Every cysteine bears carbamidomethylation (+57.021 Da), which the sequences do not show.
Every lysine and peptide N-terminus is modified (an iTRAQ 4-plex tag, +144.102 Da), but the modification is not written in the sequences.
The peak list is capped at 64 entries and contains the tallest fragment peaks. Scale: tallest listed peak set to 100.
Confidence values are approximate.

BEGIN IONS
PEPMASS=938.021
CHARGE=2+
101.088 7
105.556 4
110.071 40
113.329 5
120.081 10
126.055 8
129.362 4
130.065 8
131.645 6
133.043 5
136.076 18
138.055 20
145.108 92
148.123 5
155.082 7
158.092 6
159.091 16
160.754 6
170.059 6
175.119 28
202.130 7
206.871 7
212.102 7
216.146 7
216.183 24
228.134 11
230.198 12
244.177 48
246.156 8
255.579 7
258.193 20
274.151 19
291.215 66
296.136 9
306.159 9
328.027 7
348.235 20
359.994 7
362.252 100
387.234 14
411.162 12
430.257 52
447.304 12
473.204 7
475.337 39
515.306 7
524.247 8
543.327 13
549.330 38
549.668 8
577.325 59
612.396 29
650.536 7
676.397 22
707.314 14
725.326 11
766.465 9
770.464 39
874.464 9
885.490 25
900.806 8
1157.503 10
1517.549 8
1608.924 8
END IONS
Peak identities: y1 291.215 | y2 362.252 | y3 475.337 | y4 612.396 | y6 770.464 | y7 885.490 | b1 244.177 | b2 430.257 | b3 577.325 | b4 676.397 | a1 216.183 | a3 549.330 | internal NI 228.134 | internal GTH 296.136 | internal DGTH 411.162 | imm(H) 110.071 | imm(F) 120.081 | imm(W) 159.091 | whole tag 145.108
Leading candidate: VWFVSNIDGTHIAK (0.99)
Chemical formula: C82[13C]6H135N21[15N]2O22; Explained intensity: 63%; Backbone bonds with an ion: 10 of 13; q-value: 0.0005; Measured neutral mass: 1874.027 Da; Order taken from the database: S5-I7, G9-T10

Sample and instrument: The origin of the sample is Mus musculus. Conditions of this sample: material: sperm; itraq mix: Cmtm4 knockout and wild type. Peptides were produced with trypsin as the protease. Acquisition was done on Q Exactive.